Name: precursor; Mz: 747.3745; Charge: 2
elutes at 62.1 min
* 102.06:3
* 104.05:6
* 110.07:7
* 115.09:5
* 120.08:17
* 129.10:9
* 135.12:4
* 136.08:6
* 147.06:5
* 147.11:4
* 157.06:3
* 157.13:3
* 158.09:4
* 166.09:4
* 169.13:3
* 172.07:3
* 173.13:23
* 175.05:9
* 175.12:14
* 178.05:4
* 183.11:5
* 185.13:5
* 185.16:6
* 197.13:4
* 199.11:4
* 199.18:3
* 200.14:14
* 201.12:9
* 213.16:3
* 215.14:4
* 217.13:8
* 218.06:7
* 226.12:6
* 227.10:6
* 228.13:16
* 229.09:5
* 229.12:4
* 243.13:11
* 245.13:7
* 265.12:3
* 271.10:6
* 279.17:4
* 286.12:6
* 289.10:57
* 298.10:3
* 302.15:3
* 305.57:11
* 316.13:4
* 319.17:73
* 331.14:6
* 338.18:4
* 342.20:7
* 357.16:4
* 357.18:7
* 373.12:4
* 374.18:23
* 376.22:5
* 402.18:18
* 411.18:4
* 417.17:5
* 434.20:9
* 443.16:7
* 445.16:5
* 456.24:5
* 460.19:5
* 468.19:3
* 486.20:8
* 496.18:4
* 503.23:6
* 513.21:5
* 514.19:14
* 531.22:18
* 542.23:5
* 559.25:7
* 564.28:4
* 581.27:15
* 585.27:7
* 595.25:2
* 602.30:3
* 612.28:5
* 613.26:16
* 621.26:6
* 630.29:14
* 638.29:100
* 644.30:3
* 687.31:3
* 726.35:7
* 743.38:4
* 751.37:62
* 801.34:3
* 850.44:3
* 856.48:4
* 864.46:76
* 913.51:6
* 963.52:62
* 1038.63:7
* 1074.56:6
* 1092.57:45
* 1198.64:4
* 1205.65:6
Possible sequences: {"ACNLEVILGFDGSR": "confident, 99%"}
Monoisotopic mass: 1492.7344 Da
Share of listed intensity explained: 73%
Backbone bonds with an ion: 11 of 13
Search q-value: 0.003
From protein: Collagen alpha-3(VI) chain (Col6a3, E9PWQ3)
Organism: Mus musculus
Measured neutral mass: 1492.734 Da
Fragment matches: 175.12 y1+, 319.17 y3+, 434.20 y4+, 581.27 y5+, 638.29 y6+, 751.37 y7+, 864.46 y8+, 963.52 y9+, 1092.57 y10+, 1205.65 y11+, 175.05 b2+, 289.10 b3+, 402.18 b4+, 531.22 b5+, 630.29 b6+, 158.09 y1-NH3+, 302.15 y3-NH3+, 417.17 y4-NH3+, 621.26 y6-NH3+, 1074.56 y10-H2O+, 513.21 b5-H2O+, 514.19 b5-NH3+, 612.28 b6-H2O+, 613.26 b6-NH3+, 726.35 b7-NH3+, 147.06 a2+, 374.18 a4+, 503.23 a5+, 602.30 a6+, 185.16 internal VI-CO, 200.14 internal NL-CO, 201.12 internal EV-CO, 213.16 internal VI, 215.14 internal LE-CO, 218.06 internal CN, 228.13 internal NL, 229.12 internal EV, 243.13 internal LE, 331.14 internal CNL, 342.20 internal LEV, 456.24 internal NLEV, 460.19 internal CNLE, 102.06 immonium E, 120.08 immonium F

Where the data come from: Organism(s): Mus musculus. The sample: treatment: pulsed SILAC heavy lysine diet. The protease here was trypsin. Fragmentation technique: HCD.